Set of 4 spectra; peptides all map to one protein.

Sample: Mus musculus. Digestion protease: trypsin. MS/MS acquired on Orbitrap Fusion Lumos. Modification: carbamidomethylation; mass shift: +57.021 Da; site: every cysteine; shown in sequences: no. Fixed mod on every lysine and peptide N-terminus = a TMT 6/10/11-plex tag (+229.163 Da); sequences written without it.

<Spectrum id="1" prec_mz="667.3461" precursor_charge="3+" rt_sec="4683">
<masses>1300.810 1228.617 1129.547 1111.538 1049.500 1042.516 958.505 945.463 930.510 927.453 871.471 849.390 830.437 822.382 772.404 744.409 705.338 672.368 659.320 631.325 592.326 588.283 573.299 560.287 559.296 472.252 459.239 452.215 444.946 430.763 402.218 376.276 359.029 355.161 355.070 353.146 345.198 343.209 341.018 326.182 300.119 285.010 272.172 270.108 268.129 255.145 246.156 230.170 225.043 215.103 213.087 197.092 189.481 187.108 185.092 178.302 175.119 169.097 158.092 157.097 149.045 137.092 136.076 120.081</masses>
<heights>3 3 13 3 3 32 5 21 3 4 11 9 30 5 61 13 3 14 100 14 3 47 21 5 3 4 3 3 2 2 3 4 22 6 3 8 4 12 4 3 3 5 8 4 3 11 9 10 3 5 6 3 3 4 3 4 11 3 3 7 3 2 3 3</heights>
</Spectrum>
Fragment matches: 175.119: y1, 272.172: y2, 343.209: y3, 472.252: y4, 573.299: y5, 672.368: y6, 830.437: y8, 945.463: y9, 1042.516: y10, 1129.547: y11, 1228.617: y12, 345.198: b1, 402.218: b2, 459.239: b3, 588.283: b4, 659.320: b5, 772.404: b6, 871.471: b7, 958.505: b8, 158.092: y1-NH3, 255.145: y2-NH3, 326.182: y3-NH3, 927.453: y9-H2O, 1111.538: y11-H2O, 560.287: a4, 631.325: a5, 744.409: a6, 930.510: a8, 157.097: internal-SP-CO, 169.097: internal-AP, 185.092: internal-SP, 187.108: internal-VS, 213.087: internal-PD, 270.108: internal-PDG, 300.119: internal-SPD, 230.170: intact tag
Proposed sequence: DGGEALVSPDGTVTEAPR [near certain]

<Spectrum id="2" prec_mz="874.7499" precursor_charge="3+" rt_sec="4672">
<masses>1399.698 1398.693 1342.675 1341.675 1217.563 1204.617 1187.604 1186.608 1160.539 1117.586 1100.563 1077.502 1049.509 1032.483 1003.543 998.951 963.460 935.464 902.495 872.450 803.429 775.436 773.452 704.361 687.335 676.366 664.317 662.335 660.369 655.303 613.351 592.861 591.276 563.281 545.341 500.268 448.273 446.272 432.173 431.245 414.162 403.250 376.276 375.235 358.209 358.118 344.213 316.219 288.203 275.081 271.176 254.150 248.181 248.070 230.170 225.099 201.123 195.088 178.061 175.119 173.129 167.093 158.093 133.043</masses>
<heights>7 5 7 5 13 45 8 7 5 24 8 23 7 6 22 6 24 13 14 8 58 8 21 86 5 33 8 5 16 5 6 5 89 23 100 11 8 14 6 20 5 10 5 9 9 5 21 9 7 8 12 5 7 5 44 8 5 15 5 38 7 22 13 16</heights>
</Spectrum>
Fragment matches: 175.119: y1, 288.203: y2, 375.235: y3, 446.272: y4, 545.341: y5, 660.369: y6, 773.452: y7, 902.495: y8, 1003.543: y9, 1117.586: y10, 1204.617: y11, 1341.675: y12, 1398.693: y13, 344.213: b1, 431.245: b2, 591.276: b3, 704.361: b4, 803.429: b5, 963.460: b6, 1077.502: b7, 158.093: y1-NH3, 271.176: y2-NH3, 358.209: y3-NH3, 1100.563: y10-NH3, 1186.608: y11-H2O, 662.335: y12-H2O^2, 687.335: b4-NH3, 1160.539: b8-CH4SO, 1217.563: b9-CH4SO, 316.219: a1, 403.250: a2, 563.281: a3, 676.366: a4, 775.436: a5, 935.464: a6, 1049.509: a7, 167.093: internal-GH-CO, 173.129: internal-SL-CO, 195.088: internal-GH, 201.123: internal-SL, 225.099: internal-HS, 248.070: internal-SC, 275.081: internal-CN, 432.173: internal-SNTE, 133.043: imm. C(cam), 230.170: intact tag, 1187.604: y11-H2O isotope, 1342.675: y12 isotope, 1399.698: y13 isotope
Proposed sequence: NSCIVCNM[+15.9949]GHSNTEIDVASLR [near certain]

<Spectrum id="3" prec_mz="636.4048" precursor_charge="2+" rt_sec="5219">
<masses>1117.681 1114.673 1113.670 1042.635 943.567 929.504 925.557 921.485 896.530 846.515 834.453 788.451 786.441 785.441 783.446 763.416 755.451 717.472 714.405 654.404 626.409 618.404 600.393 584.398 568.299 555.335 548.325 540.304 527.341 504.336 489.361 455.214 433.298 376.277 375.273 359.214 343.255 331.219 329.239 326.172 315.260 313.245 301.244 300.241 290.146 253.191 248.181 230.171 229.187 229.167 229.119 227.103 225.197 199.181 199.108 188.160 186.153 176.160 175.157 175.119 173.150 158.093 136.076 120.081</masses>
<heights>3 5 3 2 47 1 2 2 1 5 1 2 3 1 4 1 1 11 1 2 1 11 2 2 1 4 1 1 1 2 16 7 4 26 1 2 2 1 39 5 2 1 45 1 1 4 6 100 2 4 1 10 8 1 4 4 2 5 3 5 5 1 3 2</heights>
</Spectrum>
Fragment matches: 376.277: y1, 489.361: y2, 618.404: y3, 717.472: y4, 846.515: y5, 943.567: y6, 329.239: b1, 555.335: b3, 654.404: b4, 783.446: b5, 896.530: b6, 600.393: y3-H2O, 925.557: y6-H2O, 301.244: a1, 527.341: a3, 626.409: a4, 755.451: a5, 199.108: internal-PE-CO, 227.103: internal-PE, 229.119: internal-EV, 326.172: internal-PEV, 455.214: internal-PEVE, 568.299: internal-PEVEL, 230.171: intact tag
Proposed sequence: VPEVELK [near certain]

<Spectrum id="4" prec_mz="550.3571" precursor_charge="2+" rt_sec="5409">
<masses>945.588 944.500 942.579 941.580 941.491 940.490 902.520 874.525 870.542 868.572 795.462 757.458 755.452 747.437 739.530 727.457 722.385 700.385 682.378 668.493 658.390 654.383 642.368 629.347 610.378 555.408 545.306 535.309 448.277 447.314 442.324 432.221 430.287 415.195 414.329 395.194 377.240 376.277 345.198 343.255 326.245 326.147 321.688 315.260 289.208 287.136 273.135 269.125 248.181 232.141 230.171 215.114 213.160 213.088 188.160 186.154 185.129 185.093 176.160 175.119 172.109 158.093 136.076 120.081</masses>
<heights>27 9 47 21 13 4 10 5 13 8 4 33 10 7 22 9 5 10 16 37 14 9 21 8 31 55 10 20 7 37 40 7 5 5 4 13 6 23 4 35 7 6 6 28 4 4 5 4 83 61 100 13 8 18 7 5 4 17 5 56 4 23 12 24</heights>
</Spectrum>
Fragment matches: 175.119: y1, 232.141: y2, 432.221: y4, 545.306: y5, 658.390: y6, 757.458: y7, 343.255: b1, 442.324: b2, 555.408: b3, 668.493: b4, 739.530: b5, 868.572: b6, 158.093: y1-NH3, 215.114: y2-NH3, 415.195: y4-NH3, 315.260: a1, 414.329: a2, 326.245: internal-VLL, 230.171: intact tag
Proposed sequence: IVLLAEGR [near certain]

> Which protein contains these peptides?
Putative adenosylhomocysteinase 3 (Ahcyl2, Q68FL4).

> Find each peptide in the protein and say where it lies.
VPEVELK (14-20), DGGEALVSPDGTVTEAPR (102-119), NSCIVCNMGHSNTEIDVASLR (473-493), IVLLAEGR (517-524).

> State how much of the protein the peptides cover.
Sequence coverage: 54/613 residues, 9%.